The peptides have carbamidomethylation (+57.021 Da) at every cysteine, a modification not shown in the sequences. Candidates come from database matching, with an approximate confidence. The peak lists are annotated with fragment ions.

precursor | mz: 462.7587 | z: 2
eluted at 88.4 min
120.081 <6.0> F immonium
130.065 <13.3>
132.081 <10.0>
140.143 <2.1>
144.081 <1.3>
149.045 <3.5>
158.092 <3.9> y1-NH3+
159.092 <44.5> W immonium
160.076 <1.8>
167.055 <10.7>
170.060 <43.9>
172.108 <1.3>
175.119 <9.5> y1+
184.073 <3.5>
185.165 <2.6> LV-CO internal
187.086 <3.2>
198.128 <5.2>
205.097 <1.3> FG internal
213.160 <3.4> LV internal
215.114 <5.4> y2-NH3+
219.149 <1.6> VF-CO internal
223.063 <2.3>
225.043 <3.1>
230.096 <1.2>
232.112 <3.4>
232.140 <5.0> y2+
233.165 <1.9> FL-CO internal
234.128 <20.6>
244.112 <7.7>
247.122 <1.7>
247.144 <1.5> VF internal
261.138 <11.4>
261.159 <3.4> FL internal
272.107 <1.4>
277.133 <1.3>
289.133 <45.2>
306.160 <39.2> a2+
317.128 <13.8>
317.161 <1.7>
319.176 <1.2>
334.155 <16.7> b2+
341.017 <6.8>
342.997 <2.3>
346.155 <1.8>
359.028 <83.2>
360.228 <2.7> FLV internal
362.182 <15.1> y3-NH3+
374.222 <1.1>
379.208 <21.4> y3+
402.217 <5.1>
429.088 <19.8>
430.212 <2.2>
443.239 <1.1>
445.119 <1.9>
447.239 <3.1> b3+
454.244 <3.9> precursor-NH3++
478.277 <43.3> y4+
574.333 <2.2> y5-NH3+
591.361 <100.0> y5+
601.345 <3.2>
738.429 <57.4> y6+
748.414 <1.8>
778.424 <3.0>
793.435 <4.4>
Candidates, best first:
#1 WFLVFGR (confidence 0.99)
Formula: C48H65N11O8; Calculated monoisotopic mass: 923.5018 Da; Matched intensity: 53%; Bonds covered: 6 of 6; Stretches of unproven order: none

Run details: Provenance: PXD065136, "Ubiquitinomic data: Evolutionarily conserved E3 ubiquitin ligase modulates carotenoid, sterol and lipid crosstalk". Biological source: Phaffia rhodozyma. Protein digestion was performed with trypsin. For these measurements the instrument was Q Exactive HF-X and fragmentation was done by HCD.